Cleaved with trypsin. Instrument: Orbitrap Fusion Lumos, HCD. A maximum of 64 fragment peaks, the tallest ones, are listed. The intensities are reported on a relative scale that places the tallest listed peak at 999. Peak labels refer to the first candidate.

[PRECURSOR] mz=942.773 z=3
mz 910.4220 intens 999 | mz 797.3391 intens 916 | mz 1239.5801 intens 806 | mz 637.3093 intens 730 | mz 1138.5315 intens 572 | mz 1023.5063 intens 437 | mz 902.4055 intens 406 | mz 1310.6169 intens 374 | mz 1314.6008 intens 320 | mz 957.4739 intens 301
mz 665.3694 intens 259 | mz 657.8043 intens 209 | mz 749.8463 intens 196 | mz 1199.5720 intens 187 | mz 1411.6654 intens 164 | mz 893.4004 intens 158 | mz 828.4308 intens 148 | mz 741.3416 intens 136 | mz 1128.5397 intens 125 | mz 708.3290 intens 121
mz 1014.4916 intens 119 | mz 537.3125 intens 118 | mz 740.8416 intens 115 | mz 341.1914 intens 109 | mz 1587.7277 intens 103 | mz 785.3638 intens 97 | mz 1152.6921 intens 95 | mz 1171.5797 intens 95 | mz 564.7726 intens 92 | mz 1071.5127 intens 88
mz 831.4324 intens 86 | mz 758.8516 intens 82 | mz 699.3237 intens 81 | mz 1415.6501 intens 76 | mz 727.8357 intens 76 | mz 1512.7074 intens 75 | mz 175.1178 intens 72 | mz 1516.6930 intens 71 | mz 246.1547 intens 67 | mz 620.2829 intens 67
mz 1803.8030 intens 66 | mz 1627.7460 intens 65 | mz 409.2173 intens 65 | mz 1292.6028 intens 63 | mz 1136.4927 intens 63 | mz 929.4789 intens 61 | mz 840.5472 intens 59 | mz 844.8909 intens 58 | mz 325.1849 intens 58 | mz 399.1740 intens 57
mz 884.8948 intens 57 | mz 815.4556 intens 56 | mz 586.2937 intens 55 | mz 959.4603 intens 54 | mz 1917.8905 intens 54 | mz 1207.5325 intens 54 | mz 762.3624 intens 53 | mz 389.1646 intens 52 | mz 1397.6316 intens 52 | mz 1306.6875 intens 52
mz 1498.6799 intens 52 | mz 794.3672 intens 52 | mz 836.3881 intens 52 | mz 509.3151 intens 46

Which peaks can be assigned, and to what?
175.1178 (y(1)) | 246.1547 (y(2)) | 325.1849 (internal PVQ) | 341.1914 (b(3)) | 389.1646 (internal ADTT) | 399.1740 (y(6)++) | 409.2173 (y(3)) | 509.3151 (a(5)) | 537.3125 (b(5)) | 564.7726 (b(11)++) | 620.2829 (y(5)-NH3) | 637.3093 (y(5)) | 657.8043 (b(13)++) | 665.3694 (b(6)) | 699.3237 (b(14)-H2O++) | 708.3290 (b(14)++) | 749.8463 (b(15)-H2O++) | 758.8516 (b(15)++) | 785.3638 (b(16)-H2O++) | 794.3672 (b(16)++) | 797.3391 (y(6)) | 828.4308 (b(7)) | 844.8909 (b(17)++) | 893.4004 (y(7)-NH3) | 902.4055 (b(18)++) | 910.4220 (y(7)) | 929.4789 (a(8)) | 957.4739 (b(8)) | 1014.4916 (b(9)) | 1023.5063 (y(8)) | 1071.5127 (b(10)) | 1128.5397 (b(11)) | 1136.4927 (y(21)-H2O++) | 1138.5315 (y(9)) | 1171.5797 (a(12)) | 1199.5720 (b(12)) | 1239.5801 (y(10)) | 1292.6028 (y(11)-H2O) | 1310.6169 (y(11)) | 1314.6008 (b(13)) | 1397.6316 (b(14)-H2O) | 1411.6654 (y(12)) | 1415.6501 (b(14)) | 1498.6799 (b(15)-H2O) | 1512.7074 (y(13)) | 1516.6930 (b(15)) | 1587.7277 (b(16)) | 1627.7460 (y(14)) | 1803.8030 (b(18))

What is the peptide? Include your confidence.
PSRPVQYEGGGADTTATDIIC(cam)PMYAR
Confidence: 99%
Lower-ranked matches: nothing close

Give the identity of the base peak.
m/z 910.4220, ion y(7), the last 7 residues (ICPMYAR), charge 1+.

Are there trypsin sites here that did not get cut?
The peptide contains none.